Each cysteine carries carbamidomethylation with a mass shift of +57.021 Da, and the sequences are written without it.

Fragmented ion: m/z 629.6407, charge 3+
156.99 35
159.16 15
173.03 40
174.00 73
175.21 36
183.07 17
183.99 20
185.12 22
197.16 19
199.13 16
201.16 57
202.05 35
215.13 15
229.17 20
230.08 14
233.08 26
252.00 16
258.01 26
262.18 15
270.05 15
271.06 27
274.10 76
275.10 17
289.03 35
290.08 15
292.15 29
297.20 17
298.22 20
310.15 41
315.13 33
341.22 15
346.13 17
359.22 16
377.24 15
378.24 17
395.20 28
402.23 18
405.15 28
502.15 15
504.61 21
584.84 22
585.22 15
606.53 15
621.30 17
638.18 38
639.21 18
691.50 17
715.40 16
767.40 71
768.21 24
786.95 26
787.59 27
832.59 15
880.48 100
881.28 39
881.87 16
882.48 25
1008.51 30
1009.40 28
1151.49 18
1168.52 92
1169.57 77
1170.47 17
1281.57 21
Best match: NSLGSFICKLENEYGR (0.99)
PTMs: only the fixed ones; Calculated monoisotopic mass: 1885.8992 Da; Mass error: +0.5 ppm; Backbone bonds with an ion: 8 of 15; Protein: Mediator of RNA polymerase II transcription subunit 8 (MED8, Q96G25); Location: 24-39; Precursor neutral mass: 1885.900 Da; Residues whose order the peaks leave open: N1-L3, G4-F6, N12-E13, Y14-R16
Interpreted peaks:
395.20 y3
638.18 y5
767.40 y6
880.48 y7
1008.51 y8
1168.52 y9
584.84 y9++
1281.57 y10
786.95 y13++
315.13 b3
215.13 y2-NH3
377.24 y3-H2O
621.30 y5-NH3
1151.49 y9-NH3
183.99 b2-H2O
185.12 b2-NH3
297.20 b3-H2O
298.22 b3-NH3
174.00 a2
504.61 y8++ or b9++
639.21 y5 M+1
768.21 y6 M+1
881.28 y7 M+1
1169.57 y9 M+1

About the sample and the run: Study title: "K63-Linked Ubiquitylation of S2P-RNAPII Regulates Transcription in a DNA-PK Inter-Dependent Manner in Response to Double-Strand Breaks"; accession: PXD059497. Sample organism: Homo sapiens. The sample: strain: U2OS; material: cell lysate immunoprecipitate; treatment: untreated control; antibody: control IgG; extract: immunoprecipitation, on-bead digestion. Cleavage enzyme: trypsin. Data were collected with HCD fragmentation on Orbitrap Fusion Lumos. Fragment masses are of low resolution, good to about 0.5 m/z.